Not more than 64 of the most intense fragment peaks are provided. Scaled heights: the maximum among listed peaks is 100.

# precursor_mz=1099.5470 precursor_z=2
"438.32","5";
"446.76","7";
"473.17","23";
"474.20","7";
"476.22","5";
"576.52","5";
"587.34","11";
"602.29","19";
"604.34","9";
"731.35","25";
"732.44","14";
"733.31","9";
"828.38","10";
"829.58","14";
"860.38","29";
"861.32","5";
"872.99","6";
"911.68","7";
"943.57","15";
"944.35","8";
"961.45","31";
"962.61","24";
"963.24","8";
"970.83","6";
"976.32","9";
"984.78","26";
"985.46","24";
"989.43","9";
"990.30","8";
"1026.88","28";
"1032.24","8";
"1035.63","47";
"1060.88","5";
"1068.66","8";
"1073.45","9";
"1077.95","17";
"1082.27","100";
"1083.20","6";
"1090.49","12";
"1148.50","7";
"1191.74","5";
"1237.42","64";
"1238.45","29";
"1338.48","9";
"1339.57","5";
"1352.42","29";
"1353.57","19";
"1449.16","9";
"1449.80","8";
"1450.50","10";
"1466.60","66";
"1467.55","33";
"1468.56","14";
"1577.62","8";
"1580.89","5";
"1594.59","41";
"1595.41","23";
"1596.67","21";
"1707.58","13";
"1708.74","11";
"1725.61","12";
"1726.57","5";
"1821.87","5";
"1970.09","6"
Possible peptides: {"KTFNIKNDFTEEEEAQVR": 0.99}
Mods: none; Calculated monoisotopic mass: 2197.0651 Da; Mass error: +6.5 ppm; Protein: S-phase kinase-associated protein 1 (SKP1, P63208); Protein positions: 137-154; Organism: Homo sapiens; Observed mass: 2197.079 Da; Residues whose order the peaks leave open: N4-I5, F9-T10, A15-R18
Peak assignments:
| m/z | ion |
|---|---|
| 473.17 | y4 or b4-H2O |
| 587.34 | b5-NH3 |
| 602.29 | y5 |
| 604.34 | b5 |
| 731.35 | y6 |
| 828.38 | b7-H2O |
| 860.38 | y7 |
| 861.32 | y7 13C |
| 911.68 | y15²⁺ |
| 943.57 | b8-H2O |
| 961.45 | b8 |
| 962.61 | b8 13C |
| 984.78 | y16²⁺ |
| 989.43 | y8 |
| 1035.63 | y17²⁺ |
| 1073.45 | y9-NH3 |
| 1191.74 | b10-H2O |
| 1237.42 | y10 |
| 1238.45 | y10 13C |
| 1338.48 | b11 |
| 1339.57 | b11 13C |
| 1352.42 | y11 |
| 1353.57 | y11 13C |
| 1466.60 | y12 |
| 1577.62 | y13-NH3 |
| 1594.59 | y13 |
| 1595.41 | y13 13C |
| 1596.67 | b13 |
| 1707.58 | y14 or b14-H2O |
| 1725.61 | b14 |
| 1726.57 | b14 13C |
| 1821.87 | y15 |

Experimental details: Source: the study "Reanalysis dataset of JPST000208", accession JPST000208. Sample from Homo sapiens. Proteins were proteolysed with trypsin. Instrument | LTQ Orbitrap Velos. Low-resolution MS/MS; allow 0.5 m/z on fragment masses.